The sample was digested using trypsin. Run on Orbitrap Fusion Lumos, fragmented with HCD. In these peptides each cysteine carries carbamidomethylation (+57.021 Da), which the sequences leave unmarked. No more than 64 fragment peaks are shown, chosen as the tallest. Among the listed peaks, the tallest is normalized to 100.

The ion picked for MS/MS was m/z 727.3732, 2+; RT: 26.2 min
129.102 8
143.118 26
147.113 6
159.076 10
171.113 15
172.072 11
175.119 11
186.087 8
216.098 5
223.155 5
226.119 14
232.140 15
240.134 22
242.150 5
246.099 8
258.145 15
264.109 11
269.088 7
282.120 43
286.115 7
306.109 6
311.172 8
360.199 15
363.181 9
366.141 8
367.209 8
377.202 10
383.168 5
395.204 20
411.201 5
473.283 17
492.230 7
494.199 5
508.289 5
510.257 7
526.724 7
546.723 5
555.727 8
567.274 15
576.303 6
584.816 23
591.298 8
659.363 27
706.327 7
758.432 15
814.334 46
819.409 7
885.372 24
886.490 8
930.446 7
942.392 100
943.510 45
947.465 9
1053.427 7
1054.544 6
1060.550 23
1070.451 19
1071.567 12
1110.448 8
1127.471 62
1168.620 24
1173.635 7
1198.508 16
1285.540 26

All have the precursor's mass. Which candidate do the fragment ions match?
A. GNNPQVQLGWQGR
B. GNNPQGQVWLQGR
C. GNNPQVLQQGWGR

Answer: B
Series b and y, matched ions: 10 for A, 14 for B and 9 for C.

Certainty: fairly high
Labelled peaks:
- 175.119: y1
- 232.140: y2
- 360.199: y3
- 473.283: y4
- 659.363: y5
- 758.432: y6
- 886.490: y7
- 943.510: y8
- 1071.567: y9
- 1168.620: y10
- 584.816: y10^2
- 172.072: b2
- 286.115: b3
- 383.168: b4
- 1054.544: y9-NH3
- 576.303: y10-NH3^2
- 269.088: b3-NH3
- 366.141: b4-NH3
- 494.199: b5-NH3
- 411.201: int PQGQ